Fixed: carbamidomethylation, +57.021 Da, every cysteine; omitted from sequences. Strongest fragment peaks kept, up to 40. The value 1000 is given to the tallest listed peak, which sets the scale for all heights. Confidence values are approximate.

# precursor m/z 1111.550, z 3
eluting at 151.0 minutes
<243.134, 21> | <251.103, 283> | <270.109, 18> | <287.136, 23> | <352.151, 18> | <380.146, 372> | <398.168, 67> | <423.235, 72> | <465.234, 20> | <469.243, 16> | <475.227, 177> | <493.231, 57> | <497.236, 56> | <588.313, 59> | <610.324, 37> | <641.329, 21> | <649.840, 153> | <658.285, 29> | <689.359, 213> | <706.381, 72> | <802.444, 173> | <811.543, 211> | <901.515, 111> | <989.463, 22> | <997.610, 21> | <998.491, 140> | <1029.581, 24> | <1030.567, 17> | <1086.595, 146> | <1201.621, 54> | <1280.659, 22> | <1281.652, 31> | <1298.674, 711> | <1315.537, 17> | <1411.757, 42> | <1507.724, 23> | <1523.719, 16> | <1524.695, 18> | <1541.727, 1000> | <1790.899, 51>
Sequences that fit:
#1 [Acetyl]-QEMVRAAASSSPERSYELPDGQVITIGNER	90%
Modifications: acetylation on the N-terminus; Theoretical neutral mass: 3331.6103 Da; Share of listed intensity explained: 65%; Bonds covered: 11 of 29; Species: Homo sapiens
Fragment ions:
<243.134, 21> "EL internal" | <251.103, 283> "SY internal" | <270.109, 18> "PDG internal" | <287.136, 23> "y2-NH3+" | <352.151, 18> "?" | <380.146, 372> "SYE internal" | <398.168, 67> "PDGQ internal" | <423.235, 72> "?" | <465.234, 20> "?" | <469.243, 16> "?" | <475.227, 177> "y4+" | <493.231, 57> "SYEL internal" | <497.236, 56> "PDGQV internal" | <588.313, 59> "y5+" | <610.324, 37> "PDGQVI internal" | <641.329, 21> "y12-NH3++" | <649.840, 153> "y12++" | <658.285, 29> "?" | <689.359, 213> "y6+" | <706.381, 72> "y13++" | <802.444, 173> "y7+" | <811.543, 211> "?" | <901.515, 111> "y8+" | <989.463, 22> "?" | <997.610, 21> "?" | <998.491, 140> "?" | <1029.581, 24> "y9+" | <1030.567, 17> "?" | <1086.595, 146> "y10+" | <1201.621, 54> "y11+" | <1280.659, 22> "y12-H2O+" | <1281.652, 31> "y12-NH3+" | <1298.674, 711> "y12+" | <1315.537, 17> "?" | <1411.757, 42> "y13+" | <1507.724, 23> "?" | <1523.719, 16> "?" | <1524.695, 18> "?" | <1541.727, 1000> "?" | <1790.899, 51> "y16+"

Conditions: The sample was prepared from Homo sapiens. Conditions of this sample: material: colon mucosa biopsy (sigmoid); clinical group: healthy control; method: nanoLC C18, Q Exactive Plus, positive DDA, label-free. Fragmentation method: HCD.